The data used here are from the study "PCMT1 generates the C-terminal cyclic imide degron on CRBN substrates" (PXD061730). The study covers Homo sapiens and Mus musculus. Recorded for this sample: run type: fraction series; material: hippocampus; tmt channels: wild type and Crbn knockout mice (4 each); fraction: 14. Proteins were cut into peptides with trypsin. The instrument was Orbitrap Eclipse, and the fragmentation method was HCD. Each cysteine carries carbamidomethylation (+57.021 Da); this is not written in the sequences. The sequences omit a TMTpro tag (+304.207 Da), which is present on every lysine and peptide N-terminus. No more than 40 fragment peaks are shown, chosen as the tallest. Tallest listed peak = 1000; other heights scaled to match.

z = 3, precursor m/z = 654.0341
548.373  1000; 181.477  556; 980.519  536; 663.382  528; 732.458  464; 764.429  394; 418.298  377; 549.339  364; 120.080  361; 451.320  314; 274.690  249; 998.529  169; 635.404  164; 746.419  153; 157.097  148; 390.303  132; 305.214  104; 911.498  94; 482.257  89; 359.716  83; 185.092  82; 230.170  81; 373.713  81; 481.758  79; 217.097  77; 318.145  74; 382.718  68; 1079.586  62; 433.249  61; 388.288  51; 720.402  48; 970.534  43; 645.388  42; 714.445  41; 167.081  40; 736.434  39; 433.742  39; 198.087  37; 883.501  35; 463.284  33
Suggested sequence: IMNTFSVMPSPK (secure, 99%)
PTMs: only the fixed ones; Chemical formula: C76[13C]14H148N16[15N]4O23S2; Theoretical neutral mass: 1959.0819 Da; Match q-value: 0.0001; Neutral mass: 1959.080 Da; Order taken from the database: V7-M8
Peak annotations:
548.373  1000 y2+; 181.477  556 ?; 980.519  536 b6-H2O+; 663.382  528 b3+; 732.458  464 y4+; 764.429  394 b4+; 418.298  377 b1+; 549.339  364 b2+; 120.080  361 F immonium; 451.320  314 y1+; 274.690  249 y2++; 998.529  169 b6+; 635.404  164 y3+; 746.419  153 b4-H2O+; 157.097  148 internal-PS-CO; 390.303  132 a1+; 305.214  104 cleaved tag; 911.498  94 b5+; 482.257  89 ?; 359.716  83 ?; 185.092  82 internal-PS; 230.170  81 ?; 373.713  81 ?; 481.758  79 ?; 217.097  77 ?; 318.145  74 ?; 382.718  68 ?; 1079.586  62 b7-H2O+; 433.249  61 ?; 388.288  51 ?; 720.402  48 ?; 970.534  43 a6+; 645.388  42 ?; 714.445  41 y4-H2O+; 167.081  40 internal-PS-H2O; 736.434  39 a4+; 433.742  39 ?; 198.087  37 ?; 883.501  35 a5+; 463.284  33 ?